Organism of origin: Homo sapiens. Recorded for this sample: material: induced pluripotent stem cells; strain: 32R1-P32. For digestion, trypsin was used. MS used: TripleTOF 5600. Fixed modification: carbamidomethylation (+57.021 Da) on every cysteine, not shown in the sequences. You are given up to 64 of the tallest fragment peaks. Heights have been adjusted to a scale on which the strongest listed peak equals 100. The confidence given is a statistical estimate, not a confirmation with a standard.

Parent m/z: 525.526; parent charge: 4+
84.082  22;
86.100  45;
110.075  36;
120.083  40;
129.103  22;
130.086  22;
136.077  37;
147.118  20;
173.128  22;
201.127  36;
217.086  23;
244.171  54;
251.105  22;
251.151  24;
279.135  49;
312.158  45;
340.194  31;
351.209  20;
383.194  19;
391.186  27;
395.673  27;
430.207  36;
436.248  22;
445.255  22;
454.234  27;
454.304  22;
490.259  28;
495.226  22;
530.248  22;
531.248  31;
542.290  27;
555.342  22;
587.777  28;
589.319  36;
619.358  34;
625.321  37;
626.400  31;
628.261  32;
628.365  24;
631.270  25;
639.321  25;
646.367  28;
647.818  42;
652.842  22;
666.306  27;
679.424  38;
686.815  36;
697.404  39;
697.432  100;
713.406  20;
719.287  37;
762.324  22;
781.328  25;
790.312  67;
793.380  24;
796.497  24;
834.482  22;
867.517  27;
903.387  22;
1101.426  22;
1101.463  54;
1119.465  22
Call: RGTDECAIESIAVAATPIPK
Certainty: secure, 99%
Modifications: only the fixed ones
Molecular formula: C89H151N25O31S
Calculated mass: 2098.0729 Da
Bonds covered: 10 of 19
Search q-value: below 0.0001
From protein: Dipeptidyl peptidase 1 (CTSC, P53634)
Residues: 443-462
Species: Homo sapiens
Stretches of unproven order: R1-D4, E5-C6, E9-S10, P17-K20
Peak labels: 129.103: y(1)-H2O+; 130.086: y(1)-NH3+; 430.207: b(4)+; 454.304: y(4)+; 555.342: y(5)+; 679.424: y(7)-H2O+; 697.432: y(7)+; 719.287: b(6)+; 762.324: a(7)+; 790.312: b(7)+; 796.497: y(8)+; 867.517: y(9)+; 903.387: b(8)+; 1101.463: b(10)-H2O+; 1119.465: b(10)+